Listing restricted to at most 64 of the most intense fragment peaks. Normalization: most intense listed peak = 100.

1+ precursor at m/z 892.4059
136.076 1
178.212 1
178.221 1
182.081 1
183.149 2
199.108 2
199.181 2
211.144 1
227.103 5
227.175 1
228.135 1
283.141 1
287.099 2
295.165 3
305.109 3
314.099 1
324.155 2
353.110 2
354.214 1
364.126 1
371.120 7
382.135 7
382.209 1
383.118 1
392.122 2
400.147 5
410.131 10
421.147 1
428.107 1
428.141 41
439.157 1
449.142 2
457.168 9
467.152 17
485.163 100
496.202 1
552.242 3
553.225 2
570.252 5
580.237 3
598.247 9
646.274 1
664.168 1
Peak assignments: y1 +Y = 182.08, y2 +L = 295.17, b3 +[-17.0265]-QSD = 314.10, b4 +G = 371.12, b5 +G = 428.14, b6 +G = 485.16, b7 +L = 598.25, b4-18 = 353.11, b5-18 = 410.13, b6-18 = 467.15, b7-18 = 580.24, a5 = 400.15, a6 = 457.17, a7 = 570.25, internal-LL-28 = 199.18, internal-LL = 227.18, internal-GGL = 228.14, internal-DGGG = 287.10, Y immonium = 136.08
Leading candidate: [-17.0265]-QSDGGGLLY, probability 0.99
Mods: cyclisation to pyroglutamate on the N-terminus; Chemical formula: C39H57N9O15; Theoretical neutral mass: 891.3974 Da; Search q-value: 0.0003; Order not shown by the fragments: Q1-D3

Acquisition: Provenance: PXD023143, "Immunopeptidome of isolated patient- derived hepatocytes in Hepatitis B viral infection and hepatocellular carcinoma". The sample analysed here came from Homo sapiens. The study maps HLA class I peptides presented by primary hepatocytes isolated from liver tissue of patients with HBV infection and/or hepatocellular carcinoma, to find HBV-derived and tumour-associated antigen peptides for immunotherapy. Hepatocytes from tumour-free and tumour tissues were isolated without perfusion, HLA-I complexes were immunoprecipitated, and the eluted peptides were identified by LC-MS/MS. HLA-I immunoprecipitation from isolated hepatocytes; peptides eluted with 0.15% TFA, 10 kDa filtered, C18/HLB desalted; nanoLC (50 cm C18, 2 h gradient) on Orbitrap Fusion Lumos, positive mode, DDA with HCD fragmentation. Conditions of this sample: extract: HLA-I bound peptides (immunoprecipitation). Data were acquired on peptides that had not been treated with a protease. Instrument: Orbitrap Fusion Lumos, HCD.